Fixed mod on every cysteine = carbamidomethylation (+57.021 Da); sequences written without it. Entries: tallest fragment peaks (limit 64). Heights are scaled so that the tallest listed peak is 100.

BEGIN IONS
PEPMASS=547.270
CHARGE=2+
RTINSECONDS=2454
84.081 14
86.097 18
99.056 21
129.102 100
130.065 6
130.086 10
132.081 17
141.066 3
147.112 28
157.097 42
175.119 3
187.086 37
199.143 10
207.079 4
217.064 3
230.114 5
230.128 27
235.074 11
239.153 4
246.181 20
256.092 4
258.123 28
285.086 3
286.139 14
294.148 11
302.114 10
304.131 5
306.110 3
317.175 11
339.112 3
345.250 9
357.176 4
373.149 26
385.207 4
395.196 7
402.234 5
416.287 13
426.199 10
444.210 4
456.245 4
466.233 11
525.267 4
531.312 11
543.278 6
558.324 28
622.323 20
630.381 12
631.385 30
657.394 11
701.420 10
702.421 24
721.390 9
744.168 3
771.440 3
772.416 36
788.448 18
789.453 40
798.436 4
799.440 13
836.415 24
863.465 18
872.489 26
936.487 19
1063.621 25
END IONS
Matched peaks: 129.102 -> y1-H2O; 772.416 -> y8-CH4SO; 258.123 -> b2; 558.324 -> y6-CH4SO; 147.112 -> y1; 230.128 -> a2; 373.149 -> b3; 836.415 -> y8; 622.323 -> y6; 84.081 -> immonium K-NH3; 294.148 -> y2; 657.394 -> y7-CH4SO; 466.233 -> y4; 130.086 -> y1-NH3; 721.390 -> y7; 395.196 -> y3; 402.234 -> y4-CH4SO
Candidates:
- AWDVGVATM(ox)K | firm, 99%
Chemical formula: C48H76N12O15S
Share of listed intensity explained: 41%
Cleavages seen: 7 of 9
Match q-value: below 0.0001
Order not fixed by the main ion series: A1-W2, G5-V6
Probable co-eluting peptide: GVM(ox)SAVDAVVK [z=2] - 157.097 -> b2; 246.181 -> y2; 304.131 -> b3; 345.250 -> y3; 416.287 -> y4; 531.312 -> y5; 630.381 -> y6; 701.420 -> y7; 788.448 -> y8

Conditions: Taxon: Schistosoma mansoni. Conditions of this sample: material: esophageal fragment of adult worm; time: adult, 45 days after mouse infection. Enzyme used for proteolysis: trypsin. Recorded on Q Exactive HF.